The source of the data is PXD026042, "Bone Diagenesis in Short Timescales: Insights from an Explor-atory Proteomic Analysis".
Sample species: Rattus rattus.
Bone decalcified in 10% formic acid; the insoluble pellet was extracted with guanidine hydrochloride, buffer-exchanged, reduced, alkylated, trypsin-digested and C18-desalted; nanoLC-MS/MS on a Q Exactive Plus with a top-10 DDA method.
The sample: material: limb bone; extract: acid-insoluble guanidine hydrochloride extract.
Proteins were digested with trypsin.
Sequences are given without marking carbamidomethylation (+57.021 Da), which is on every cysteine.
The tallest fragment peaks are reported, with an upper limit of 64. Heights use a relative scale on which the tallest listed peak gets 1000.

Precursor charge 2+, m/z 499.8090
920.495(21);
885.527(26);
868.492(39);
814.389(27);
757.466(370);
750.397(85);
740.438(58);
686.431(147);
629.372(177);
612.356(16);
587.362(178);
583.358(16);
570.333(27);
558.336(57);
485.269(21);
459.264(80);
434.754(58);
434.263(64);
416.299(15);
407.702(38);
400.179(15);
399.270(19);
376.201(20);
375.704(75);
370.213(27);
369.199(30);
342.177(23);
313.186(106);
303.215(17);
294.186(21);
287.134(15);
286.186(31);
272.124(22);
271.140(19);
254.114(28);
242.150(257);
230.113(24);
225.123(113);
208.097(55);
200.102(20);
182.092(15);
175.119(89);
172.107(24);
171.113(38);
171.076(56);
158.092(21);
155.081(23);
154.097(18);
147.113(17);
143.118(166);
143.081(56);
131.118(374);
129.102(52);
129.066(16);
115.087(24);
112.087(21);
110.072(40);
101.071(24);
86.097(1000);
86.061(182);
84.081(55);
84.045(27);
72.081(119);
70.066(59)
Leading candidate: LQAVGNIRK
How sure: 99%
Mods: none | Chemical formula: C43H79N15O12 | Precursor neutral mass: 997.603 Da | Termini: one end was not made by the enzyme
Fragment annotation:
920.495(21) = ?;
885.527(26) = y8;
868.492(39) = y8-NH3;
814.389(27) = ?;
757.466(370) = y7;
750.397(85) = ?;
740.438(58) = y7-NH3;
686.431(147) = y6;
629.372(177) = ?;
612.356(16) = ?;
587.362(178) = y5;
583.358(16) = ?;
570.333(27) = y5-NH3;
558.336(57) = ?;
485.269(21) = ?;
459.264(80) = ?;
434.754(58) = y8-NH3++;
434.263(64) = ?;
416.299(15) = y3;
407.702(38) = ?;
400.179(15) = ?;
399.270(19) = y3-NH3;
376.201(20) = ?;
375.704(75) = ?;
370.213(27) = ?;
369.199(30) = ?;
342.177(23) = int AVGN;
313.186(106) = b3;
303.215(17) = y2;
294.186(21) = y5++;
287.134(15) = ?;
286.186(31) = y2-NH3;
272.124(22) = ?;
271.140(19) = int VGN;
254.114(28) = ?;
242.150(257) = b2;
230.113(24) = ?;
225.123(113) = b2-NH3;
208.097(55) = ?;
200.102(20) = int QA;
182.092(15) = ?;
175.119(89) = ?;
172.107(24) = int QA-CO;
171.113(38) = int AV;
171.076(56) = ?;
158.092(21) = ?;
155.081(23) = ?;
154.097(18) = ?;
147.113(17) = y1;
143.118(166) = int AV-CO;
143.081(56) = ?;
131.118(374) = ?;
129.102(52) = y1-H2O;
129.066(16) = ?;
115.087(24) = ?;
112.087(21) = immonium R-NH3;
110.072(40) = ?;
101.071(24) = immonium Q;
86.097(1000) = immonium L/I;
86.061(182) = ?;
84.081(55) = immonium K-NH3;
84.045(27) = immonium Q-NH3;
72.081(119) = immonium V;
70.066(59) = ?